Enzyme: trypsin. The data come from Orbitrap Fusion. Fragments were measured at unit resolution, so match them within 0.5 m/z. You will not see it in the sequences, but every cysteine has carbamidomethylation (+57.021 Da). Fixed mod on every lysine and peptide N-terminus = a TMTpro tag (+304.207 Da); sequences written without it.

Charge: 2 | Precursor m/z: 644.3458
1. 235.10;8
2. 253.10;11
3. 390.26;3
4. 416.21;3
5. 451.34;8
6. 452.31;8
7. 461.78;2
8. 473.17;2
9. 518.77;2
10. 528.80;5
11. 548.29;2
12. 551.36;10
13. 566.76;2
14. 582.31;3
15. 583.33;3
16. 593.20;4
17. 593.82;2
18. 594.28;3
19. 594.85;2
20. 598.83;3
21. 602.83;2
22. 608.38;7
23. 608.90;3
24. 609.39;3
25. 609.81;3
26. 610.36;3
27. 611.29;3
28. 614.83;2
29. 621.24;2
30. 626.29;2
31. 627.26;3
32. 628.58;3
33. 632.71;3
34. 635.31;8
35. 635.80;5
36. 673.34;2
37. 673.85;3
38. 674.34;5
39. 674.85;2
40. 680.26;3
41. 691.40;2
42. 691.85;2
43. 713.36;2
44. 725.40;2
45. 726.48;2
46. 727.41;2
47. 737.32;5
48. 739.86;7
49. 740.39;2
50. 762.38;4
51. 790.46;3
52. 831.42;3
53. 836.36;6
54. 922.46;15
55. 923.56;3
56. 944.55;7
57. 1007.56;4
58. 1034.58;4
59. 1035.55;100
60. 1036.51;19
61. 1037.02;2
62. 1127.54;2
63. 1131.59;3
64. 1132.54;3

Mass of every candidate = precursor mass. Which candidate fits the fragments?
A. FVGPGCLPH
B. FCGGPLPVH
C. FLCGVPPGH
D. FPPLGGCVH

Answer: A
How many b and y ions does each candidate match? 12 for A, 4 for B, 4 for C and 4 for D.

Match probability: 99%
Peaks accounted for:
mz,ion
1035.55,b7
1036.51,b7+i
922.46,b6
253.10,y2
551.36,b2
452.31,b1
235.10,y2-H2O
635.31,p-H2O²⁺
608.38,b3
836.36,y8
737.32,y7
762.38,b5
1007.56,a7
923.56,b6+i
1132.54,b8
680.26,y6